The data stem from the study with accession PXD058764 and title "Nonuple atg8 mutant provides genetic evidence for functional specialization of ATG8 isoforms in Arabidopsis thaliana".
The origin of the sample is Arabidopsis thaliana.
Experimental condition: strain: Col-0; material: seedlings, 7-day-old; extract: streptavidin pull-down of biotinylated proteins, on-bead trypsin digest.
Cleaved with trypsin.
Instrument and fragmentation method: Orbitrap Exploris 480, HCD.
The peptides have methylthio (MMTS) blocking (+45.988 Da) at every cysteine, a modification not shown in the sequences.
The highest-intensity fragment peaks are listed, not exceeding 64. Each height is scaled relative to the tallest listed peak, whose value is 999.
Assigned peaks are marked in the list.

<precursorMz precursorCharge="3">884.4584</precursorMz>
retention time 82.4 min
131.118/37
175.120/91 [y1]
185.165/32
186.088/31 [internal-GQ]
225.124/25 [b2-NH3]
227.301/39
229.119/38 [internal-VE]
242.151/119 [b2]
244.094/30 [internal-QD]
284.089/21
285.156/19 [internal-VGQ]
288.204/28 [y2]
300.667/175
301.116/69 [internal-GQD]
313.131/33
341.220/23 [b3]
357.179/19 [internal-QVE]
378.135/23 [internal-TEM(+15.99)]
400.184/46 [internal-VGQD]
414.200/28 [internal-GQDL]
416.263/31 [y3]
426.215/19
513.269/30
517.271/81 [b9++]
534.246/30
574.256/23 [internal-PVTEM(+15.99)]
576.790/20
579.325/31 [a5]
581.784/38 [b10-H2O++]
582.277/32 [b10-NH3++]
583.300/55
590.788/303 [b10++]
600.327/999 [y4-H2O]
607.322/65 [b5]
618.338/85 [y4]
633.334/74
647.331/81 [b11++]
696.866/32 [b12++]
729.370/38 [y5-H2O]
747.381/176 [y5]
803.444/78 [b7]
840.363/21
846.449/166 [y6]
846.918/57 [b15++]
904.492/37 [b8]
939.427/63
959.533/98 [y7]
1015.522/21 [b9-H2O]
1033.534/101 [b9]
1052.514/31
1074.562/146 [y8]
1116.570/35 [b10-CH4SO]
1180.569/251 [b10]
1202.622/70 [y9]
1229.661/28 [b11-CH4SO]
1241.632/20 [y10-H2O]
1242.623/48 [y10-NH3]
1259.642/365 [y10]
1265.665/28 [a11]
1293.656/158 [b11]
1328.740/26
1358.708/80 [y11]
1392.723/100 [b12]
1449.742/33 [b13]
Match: LQVEHPVTEM(+15.99)IVGQDLVEW(+15.99)QIR (0.90)
Modifications: oxidation on M10 and oxidation on W19; Formula: C117H187N31O37S; Calculated mass: 2650.3425 Da; Error: +4.1 ppm; Intensity explained: 86%; Cleavages seen: 18 of 21; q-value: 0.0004; Stretches of unproven order: L1-Q2, E4-H5, P6-V7